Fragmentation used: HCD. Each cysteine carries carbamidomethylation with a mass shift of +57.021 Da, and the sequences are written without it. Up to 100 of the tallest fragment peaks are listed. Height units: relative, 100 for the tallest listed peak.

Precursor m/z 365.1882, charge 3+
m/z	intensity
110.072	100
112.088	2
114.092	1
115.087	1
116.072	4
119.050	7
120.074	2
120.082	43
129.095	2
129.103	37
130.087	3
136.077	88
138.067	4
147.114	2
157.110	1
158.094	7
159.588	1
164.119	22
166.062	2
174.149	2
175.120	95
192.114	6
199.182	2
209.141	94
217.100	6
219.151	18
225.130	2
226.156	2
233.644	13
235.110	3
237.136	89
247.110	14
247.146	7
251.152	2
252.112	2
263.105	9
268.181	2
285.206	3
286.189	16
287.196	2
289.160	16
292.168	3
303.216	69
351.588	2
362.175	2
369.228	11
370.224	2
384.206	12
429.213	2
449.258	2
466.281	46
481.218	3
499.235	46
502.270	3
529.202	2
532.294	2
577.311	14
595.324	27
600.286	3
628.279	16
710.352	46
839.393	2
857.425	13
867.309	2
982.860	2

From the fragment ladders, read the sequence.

Precursor: m/z 365.1882; charge: 3+; neutral mass: 1092.543 Da.

The y-ion series, read from the C-terminus, with a start of 19.018 (water plus a proton):
y1 175.120: +156.102 = R
y2 303.216: +128.096 = K
y3 466.281: +163.065 = Y
y4 595.324: +129.043 = E
y5 710.352: +115.028 = D
y6 857.425: +147.073 = F
The last y ion falls 236.13 short of MH+, which corresponds to maybe H + V; order not shown

The b series is read from the N-terminus and starts from a proton (1.007):
b2 237.136: +236.129 = maybe H + V; order not shown
b3 384.206: +147.070 = F
b4 499.235: +115.029 = D
b5 628.279: +129.044 = E
Gap between the last b ion and the whole peptide (MH+, less water): 447.26 = a gap, left open

Putting the steps together: {236.129}FDEYKR. This is not a full sequence.

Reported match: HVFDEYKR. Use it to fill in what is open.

236.129 Da is HV, whose residues add up to 236.127.
The peptide's calculated mass is 1092.535 Da.

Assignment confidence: very high, 99%
Fragment assignments: 110.072 imm(H) | 112.088 imm(R-NH3) | 120.082 imm(F) | 136.077 imm(Y) | 157.110 y1-H2O | 158.094 y1-NH3 | 175.120 y1 | 209.141 a2 | 219.151 internal-VF-CO | 225.130 y3-NH3++ | 233.644 y3++ | 235.110 internal-FD-CO | 237.136 b2 | 247.146 internal-VF | 263.105 internal-FD | 285.206 y2-H2O | 286.189 y2-NH3 | 289.160 y4-H2O++ | 292.168 internal-YK | 303.216 y2 | 362.175 internal-VFD | 384.206 b3 | 429.213 y6++ | 449.258 y3-NH3 | 466.281 y3 | 499.235 b4 | 577.311 y4-H2O | 595.324 y4 | 600.286 a5 | 628.279 b5 | 710.352 y5 | 857.425 y6